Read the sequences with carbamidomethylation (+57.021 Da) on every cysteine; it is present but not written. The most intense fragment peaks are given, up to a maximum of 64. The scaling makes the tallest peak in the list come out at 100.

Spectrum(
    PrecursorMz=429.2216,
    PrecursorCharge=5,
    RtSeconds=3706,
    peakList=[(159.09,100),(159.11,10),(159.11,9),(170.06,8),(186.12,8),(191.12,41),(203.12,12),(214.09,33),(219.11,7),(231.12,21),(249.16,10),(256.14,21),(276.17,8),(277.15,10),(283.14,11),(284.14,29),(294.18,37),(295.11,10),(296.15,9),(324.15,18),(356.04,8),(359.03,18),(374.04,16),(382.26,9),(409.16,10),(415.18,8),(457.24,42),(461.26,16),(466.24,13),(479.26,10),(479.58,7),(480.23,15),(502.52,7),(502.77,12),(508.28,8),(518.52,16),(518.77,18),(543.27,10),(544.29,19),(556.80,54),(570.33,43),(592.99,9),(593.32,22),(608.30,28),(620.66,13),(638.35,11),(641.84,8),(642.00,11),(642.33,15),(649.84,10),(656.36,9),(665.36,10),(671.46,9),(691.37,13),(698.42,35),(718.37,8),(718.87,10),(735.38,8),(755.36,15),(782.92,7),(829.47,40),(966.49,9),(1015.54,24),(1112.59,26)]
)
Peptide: AFM[+15.9949]NVKHWPWMKLYFK (confidence 0.99)
PTMs: oxidation on M3; Share of listed intensity explained: 61%; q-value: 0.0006; Measured neutral mass: 2141.072 Da; Residues the ladder does not order: A1-F2, N4-K6, F15-K16
What each peak is: {"y2+": 294.18, "y3+": 457.24, "y4+": 570.33, "y5+": 698.42, "y6+": 829.47, "y6+++": 277.15, "y7+": 1015.54, "y7++": 508.28, "y8+": 1112.59, "y8++": 556.80, "y9++": 649.84, "y10++": 718.37, "y10+++": 479.26, "y13+++": 592.99, "y14+++": 642.00, "b2+": 219.11, "y2-H2O+": 276.17, "b8-CH4SO+": 966.49, "a2+": 191.12, "internal WP-CO": 256.14, "internal WP": 284.14, "internal FM[+15.9949]": 295.11, "internal HW-CO": 296.15, "internal HW": 324.15, "internal FM[+15.9949]N": 409.16, "internal PWM": 415.18, "internal PWMK": 543.27, "internal PWMKL": 656.36, "immonium W": 159.09, "y14+++ isotope": 642.33, "y10++ isotope": 718.87}

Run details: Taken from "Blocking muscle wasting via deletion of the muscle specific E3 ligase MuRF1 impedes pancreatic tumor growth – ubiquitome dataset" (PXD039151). The sample was prepared from Mus musculus. Recorded for this sample: material: tibialis anterior muscle (pooled); extract: diGly (K-ε-GG) ubiquitin remnant peptide enrichment. enzyme=trypsin. MS/MS on Orbitrap Fusion Lumos, fragmentation by HCD.